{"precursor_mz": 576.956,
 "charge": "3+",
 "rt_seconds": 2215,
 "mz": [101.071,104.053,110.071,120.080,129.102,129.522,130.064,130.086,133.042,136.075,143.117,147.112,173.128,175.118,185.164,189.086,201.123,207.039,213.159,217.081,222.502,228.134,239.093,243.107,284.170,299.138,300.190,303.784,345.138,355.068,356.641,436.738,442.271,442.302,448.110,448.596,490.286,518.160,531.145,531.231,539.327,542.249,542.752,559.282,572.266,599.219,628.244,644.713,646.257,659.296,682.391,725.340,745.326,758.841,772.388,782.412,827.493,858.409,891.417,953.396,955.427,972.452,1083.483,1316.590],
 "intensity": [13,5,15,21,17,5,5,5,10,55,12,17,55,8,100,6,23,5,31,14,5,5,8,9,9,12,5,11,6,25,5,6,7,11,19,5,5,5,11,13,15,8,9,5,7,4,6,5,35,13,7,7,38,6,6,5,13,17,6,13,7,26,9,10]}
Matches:
  LVSLSEQNLVDC(cam)SHK 99%
Mods: carbamidomethylation on C12 | Elemental formula: C72H121N21O26S | Matched intensity: 46% | Bonds covered: 10 of 14 | Measured neutral mass: 1727.846 Da | Order not shown by the fragments: L1-V2, S5-Q7, C12-S13
What each peak is:
y1 +K 147.112
y2 +H 284.170
y4 +C(cam)S 531.231
y5 +D 646.257
y6 +V 745.326
y7 +L 858.409
y8 +N 972.452
y11 +SEQ 1316.590
b2 +LV 213.159
b3 +S 300.190
y1-H2O 129.102
y1-NH3 130.086
y5-H2O 628.244
y8-NH3 955.427
y9-NH3 1083.483
y9-NH3(2+) 542.249
a2 185.164
internal SEQ 345.138
imm. Q 101.071
imm. H 110.071
imm. C(cam) 133.042
y9-NH3(2+) M+1 542.752

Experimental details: Sample source (organism): Actinia fragacea. Proteolysis: trypsin. The spectra come from Q Exactive HF, and fragmentation was by HCD.